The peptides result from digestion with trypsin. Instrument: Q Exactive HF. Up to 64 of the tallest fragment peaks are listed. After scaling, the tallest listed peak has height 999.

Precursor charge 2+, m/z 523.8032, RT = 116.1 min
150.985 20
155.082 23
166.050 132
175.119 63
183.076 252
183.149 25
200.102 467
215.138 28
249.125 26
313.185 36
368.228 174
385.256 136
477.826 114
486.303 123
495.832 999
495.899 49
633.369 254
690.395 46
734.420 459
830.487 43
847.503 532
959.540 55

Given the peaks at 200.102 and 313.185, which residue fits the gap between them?
Taking the difference yields 113.083, in agreement with leucine or isoleucine (L/I), residue mass 113.084.

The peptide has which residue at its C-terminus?
Arginine, R.

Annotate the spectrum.
175.12  y1
183.08  b2-NH3
200.10  b2
215.14  LT internal
249.13  TF internal
313.19  b3
368.23  y3-NH3
385.26  y3
486.30  y4
633.37  y5
734.42  y6
847.50  y7

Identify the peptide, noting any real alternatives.
  AQLTFTPIR (0.99)

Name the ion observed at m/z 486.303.
It is y4 at m/z 486.303: the last 4 residues (TPIR), charge 1+.

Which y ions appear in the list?
y1, y3, y4, y5, y6 and y7.

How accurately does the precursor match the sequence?
Since the calculated m/z is 523.8033, the error works out to -0.2 ppm.

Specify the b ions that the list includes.
b2 and b3.